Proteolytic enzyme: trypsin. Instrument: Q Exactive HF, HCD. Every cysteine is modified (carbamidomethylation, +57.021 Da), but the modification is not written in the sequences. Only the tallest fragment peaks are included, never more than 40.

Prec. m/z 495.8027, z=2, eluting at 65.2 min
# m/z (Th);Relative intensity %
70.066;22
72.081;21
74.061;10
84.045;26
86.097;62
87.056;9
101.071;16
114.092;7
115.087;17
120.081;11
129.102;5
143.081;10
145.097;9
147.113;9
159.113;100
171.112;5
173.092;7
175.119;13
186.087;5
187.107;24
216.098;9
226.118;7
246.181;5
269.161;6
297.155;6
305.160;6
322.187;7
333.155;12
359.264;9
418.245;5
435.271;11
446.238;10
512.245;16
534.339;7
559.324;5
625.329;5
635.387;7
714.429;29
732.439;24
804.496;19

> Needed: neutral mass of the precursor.
By the relation M = (m/z − 1.00728) × 2, M is 989.591 Da.

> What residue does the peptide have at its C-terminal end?
K, lysine.

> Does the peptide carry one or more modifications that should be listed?
No, none.

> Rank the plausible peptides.
SVANFILVK
Confidence: 99%
Other candidates: -

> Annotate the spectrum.
y1 = 147.113; y2 = 246.181; y3 = 359.264; y7 = 804.496; b2 = 187.107; y1-H2O = 129.102; a2 = 159.113; int VA = 171.112; int AN = 186.087; int ANF = 333.155; int ANFI = 446.238; imm(V) = 72.081; imm(L/I) = 86.097; imm(N) = 87.056; imm(F) = 120.081

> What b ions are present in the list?
b2.